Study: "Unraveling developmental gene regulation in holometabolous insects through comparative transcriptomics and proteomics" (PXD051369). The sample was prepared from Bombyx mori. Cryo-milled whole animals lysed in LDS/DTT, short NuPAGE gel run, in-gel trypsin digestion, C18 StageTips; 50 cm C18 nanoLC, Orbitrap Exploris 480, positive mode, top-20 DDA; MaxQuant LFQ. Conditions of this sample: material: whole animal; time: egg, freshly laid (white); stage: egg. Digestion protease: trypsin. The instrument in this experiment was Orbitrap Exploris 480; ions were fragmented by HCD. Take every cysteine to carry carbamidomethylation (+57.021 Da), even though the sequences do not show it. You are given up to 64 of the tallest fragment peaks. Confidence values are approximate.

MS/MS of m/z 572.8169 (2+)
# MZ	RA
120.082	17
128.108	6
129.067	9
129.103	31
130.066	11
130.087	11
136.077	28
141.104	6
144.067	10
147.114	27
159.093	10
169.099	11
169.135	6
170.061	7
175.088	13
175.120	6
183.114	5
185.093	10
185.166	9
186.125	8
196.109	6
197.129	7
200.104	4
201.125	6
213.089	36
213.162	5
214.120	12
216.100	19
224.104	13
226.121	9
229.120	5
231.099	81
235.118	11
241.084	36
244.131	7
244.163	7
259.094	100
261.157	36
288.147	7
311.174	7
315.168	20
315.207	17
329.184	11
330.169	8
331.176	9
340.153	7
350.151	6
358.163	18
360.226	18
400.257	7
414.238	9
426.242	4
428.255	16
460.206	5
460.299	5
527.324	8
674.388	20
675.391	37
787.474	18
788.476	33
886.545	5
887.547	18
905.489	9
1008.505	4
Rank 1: [+42.0106]-SEVITNVVNK (confidence 0.85)
Formula: C49H85N13O18
Precursor error: +5.0 ppm
Observed mass: 1143.619 Da
Residues whose order the peaks leave open: S1-E2, T5-V7
Ions assigned: y1-H2O = 129.103; y1-NH3 = 130.087; y1 = 147.114; int VI-CO = 185.166; int NV-CO = 186.125; int EV-CO = 201.125; int VI = 213.162; int NV = 214.120; int TN = 216.100; int EV = 229.120; a2 = 231.099; b2-H2O = 241.084; y2-NH3 = 244.131; b2 = 259.094; y2 = 261.157; int TNV = 315.168; y6-NH3++ = 329.184; a3 = 330.169; b3-H2O = 340.153; b3 = 358.163; y3 = 360.226; int TNVV = 414.238; int VITN = 428.255; y6 = 674.388; y7 = 787.474; y8 = 886.545